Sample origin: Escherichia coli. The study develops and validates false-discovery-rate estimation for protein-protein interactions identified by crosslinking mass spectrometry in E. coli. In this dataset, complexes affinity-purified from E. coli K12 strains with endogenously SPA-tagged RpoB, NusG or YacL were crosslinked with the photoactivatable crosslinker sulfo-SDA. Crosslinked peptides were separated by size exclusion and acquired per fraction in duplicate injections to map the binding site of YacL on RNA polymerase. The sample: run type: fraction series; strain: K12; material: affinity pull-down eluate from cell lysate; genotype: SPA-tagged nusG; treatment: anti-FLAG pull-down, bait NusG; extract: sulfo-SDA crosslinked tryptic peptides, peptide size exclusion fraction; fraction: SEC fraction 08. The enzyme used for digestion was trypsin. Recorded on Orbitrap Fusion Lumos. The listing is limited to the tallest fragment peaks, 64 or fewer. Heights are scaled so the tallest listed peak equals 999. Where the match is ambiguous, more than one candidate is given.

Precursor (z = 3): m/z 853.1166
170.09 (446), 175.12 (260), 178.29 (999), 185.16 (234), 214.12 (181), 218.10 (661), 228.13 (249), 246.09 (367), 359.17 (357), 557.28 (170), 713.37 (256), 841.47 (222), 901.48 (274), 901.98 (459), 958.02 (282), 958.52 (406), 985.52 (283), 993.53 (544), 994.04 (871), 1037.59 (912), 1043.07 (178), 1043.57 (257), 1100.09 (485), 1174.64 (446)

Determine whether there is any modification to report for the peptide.
No, none to report.

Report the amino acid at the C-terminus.
Arginine (R)

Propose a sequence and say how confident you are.
1. NMINVALNNGTLQHPVKGVHTGSR - 99%

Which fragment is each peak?
175.12: y1 | 214.12: internal-NV | 218.10: a2 | 228.13: internal-IN | 246.09: b2 | 359.17: b3 | 557.28: y5 | 713.37: y7 | 841.47: y8 | 901.48: y17(2+) | 901.98: y17(2+) M+1 | 958.02: y18(2+) | 958.52: y18(2+) M+1 | 993.53: y19(2+) | 994.04: y19(2+) M+1 | 1037.59: y10 | 1043.07: y20(2+) | 1043.57: y20(2+) M+1 | 1100.09: y21(2+) | 1174.64: y11

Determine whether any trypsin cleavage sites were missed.
1, C-terminal to K17.

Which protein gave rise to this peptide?
Small ribosomal subunit protein uS5 (rpsE, P0A7W3), residues 70 to 93.

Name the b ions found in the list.
b2 and b3.